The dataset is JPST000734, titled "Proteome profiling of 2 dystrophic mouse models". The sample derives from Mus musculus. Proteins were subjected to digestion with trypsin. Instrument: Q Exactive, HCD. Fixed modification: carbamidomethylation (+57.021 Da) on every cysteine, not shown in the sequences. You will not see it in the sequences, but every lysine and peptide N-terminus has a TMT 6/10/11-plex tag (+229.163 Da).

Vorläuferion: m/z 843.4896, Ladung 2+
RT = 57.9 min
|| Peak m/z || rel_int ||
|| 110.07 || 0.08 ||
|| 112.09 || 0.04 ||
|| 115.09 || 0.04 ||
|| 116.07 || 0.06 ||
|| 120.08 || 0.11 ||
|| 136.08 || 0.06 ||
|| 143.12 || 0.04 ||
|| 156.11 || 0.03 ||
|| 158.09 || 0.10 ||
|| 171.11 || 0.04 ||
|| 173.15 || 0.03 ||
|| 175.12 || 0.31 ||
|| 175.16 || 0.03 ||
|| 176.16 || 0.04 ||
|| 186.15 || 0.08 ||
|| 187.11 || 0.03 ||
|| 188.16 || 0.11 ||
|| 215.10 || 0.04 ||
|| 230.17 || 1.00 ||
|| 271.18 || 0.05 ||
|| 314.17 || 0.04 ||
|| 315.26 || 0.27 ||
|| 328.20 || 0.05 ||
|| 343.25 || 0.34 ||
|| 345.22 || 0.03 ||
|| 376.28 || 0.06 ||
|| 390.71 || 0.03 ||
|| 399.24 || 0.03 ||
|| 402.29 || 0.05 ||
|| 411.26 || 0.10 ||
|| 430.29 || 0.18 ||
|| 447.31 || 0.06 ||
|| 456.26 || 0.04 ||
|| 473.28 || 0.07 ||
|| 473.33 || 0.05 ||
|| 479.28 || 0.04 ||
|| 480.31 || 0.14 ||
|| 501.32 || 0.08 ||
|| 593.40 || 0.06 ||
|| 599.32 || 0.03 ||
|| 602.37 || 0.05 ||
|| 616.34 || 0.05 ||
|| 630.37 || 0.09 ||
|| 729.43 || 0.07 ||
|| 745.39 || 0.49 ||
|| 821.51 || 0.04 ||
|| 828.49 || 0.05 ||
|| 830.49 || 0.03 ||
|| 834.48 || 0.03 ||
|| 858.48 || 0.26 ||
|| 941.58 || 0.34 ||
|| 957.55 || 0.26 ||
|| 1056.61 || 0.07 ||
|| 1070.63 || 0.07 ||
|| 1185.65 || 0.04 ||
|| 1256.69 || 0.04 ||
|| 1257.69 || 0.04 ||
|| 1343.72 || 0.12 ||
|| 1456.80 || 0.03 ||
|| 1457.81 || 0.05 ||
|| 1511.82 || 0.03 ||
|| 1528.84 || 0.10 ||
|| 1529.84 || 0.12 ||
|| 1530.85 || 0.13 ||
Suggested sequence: LSAEDLVLE(+14.02)GAGLR
Est. probability: 0.90
Other candidates: none close
Modified residues: methylation on E9
Formula: C71[13C]4H129N18[15N]O24
Theoretical neutral mass: 1684.9562 Da
Precursor mass error: +5.0 ppm
Intensity explained: 74%
Bonds covered: 11 of 13
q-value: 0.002
Labelled peaks:
112.09,imm. R-NH3
143.12,internal GL-CO
158.09,y1-NH3
171.11,internal GL
175.12,y1
230.17,cleaved tag
271.18,y2-NH3
314.17,internal LE(+14.02)G
315.26,a1
328.20,y3-NH3
343.25,b1
345.22,y3
399.24,y4-NH3
402.29,a2
430.29,b2
456.26,y5-NH3
473.28,y5
473.33,a3
501.32,b3
599.32,y6-NH3
602.37,a4
616.34,y6
630.37,b4
729.43,y7
745.39,b5
828.49,y8
830.49,a6
834.48,prec-H2O 2+
858.48,b6
941.58,y9
957.55,b7
1056.61,y10
1070.63,b8
1185.65,y11
1256.69,y12
1257.69,y12 iso1
1343.72,y13